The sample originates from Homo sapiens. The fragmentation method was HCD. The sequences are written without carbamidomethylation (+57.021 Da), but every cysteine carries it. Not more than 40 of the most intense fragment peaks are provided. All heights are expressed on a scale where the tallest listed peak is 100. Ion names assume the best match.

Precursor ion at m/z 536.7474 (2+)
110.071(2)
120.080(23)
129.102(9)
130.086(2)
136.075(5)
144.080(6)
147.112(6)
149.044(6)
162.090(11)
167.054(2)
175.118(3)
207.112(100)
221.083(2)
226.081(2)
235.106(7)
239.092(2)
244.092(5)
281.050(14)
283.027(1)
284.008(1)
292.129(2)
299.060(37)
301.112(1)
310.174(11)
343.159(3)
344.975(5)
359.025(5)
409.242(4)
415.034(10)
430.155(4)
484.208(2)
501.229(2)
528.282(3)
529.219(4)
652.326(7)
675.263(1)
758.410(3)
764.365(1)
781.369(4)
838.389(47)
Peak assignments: y1 (147.112); y2 (310.174); y3 (409.242); y5 (652.326); y6 (781.369); y7 (838.389); b2 (235.106); b3 (292.129); y1-H2O (129.102); y1-NH3 (130.086); a2 (207.112); EN-H2O internal (226.081); EN internal (244.092); GEN internal (301.112); NEV internal (343.159); GENE internal (430.155); imm F (120.080); imm Y (136.075)
Putative peptide: SFGENEVYK - 0.99
Calculated monoisotopic mass: 1071.4873 Da; Error: -6.6 ppm; Backbone bonds with an ion: 6 of 8; Protein match: Diacylglycerol O-acyltransferase 2 (DGAT2, Q96PD7); Position in protein: 278-286